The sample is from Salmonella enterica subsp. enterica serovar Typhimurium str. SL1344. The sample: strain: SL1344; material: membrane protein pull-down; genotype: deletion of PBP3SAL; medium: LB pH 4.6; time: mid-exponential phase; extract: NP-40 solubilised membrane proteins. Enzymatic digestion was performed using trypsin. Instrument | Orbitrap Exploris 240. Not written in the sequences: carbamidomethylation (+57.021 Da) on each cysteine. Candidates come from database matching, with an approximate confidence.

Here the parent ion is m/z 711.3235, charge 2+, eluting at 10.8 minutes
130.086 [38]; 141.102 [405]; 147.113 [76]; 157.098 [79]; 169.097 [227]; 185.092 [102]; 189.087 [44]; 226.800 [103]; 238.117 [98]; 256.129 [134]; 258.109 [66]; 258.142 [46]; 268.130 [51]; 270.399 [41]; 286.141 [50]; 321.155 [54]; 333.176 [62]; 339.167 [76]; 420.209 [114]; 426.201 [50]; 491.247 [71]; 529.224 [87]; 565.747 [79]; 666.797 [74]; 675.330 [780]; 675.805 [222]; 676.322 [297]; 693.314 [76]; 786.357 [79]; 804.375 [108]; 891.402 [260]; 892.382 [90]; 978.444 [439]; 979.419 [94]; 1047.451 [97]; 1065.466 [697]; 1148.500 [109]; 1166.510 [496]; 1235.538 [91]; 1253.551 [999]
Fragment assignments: 130.086 [y1-NH3] | 141.102 [a2] | 147.113 [y1] | 157.098 [int PS-CO] | 169.097 [b2] | 185.092 [int PS] | 189.087 [int ST] | 238.117 [b3-H2O] | 256.129 [b3] | 258.142 [y2-H2O] | 268.130 [int PST-H2O] | 286.141 [int PST] | 333.176 [y3] | 339.167 [b4-H2O] | 420.209 [y4] | 426.201 [b5-H2O] | 491.247 [y5] | 529.224 [int PSASGE] | 666.797 [y14-H2O(2+)] | 675.330 [y7] | 675.805 [y14(2+)] | 786.357 [y8-H2O] | 804.375 [y8] | 891.402 [y9] | 978.444 [y10] | 1047.451 [y11-H2O] | 1065.466 [y11] | 1148.500 [y12-H2O] | 1166.510 [y12] | 1235.538 [y13-H2O] | 1253.551 [y13]
Interpretation: APSTSSSEPSASGEK (prob. 99%)
Chemical formula: C56H92N16O27 | Precursor error: +0.5 ppm | Explained intensity: 87% | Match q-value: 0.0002 | Neutral mass: 1420.632 Da | Residues whose order the peaks leave open: P9-S10, G13-E14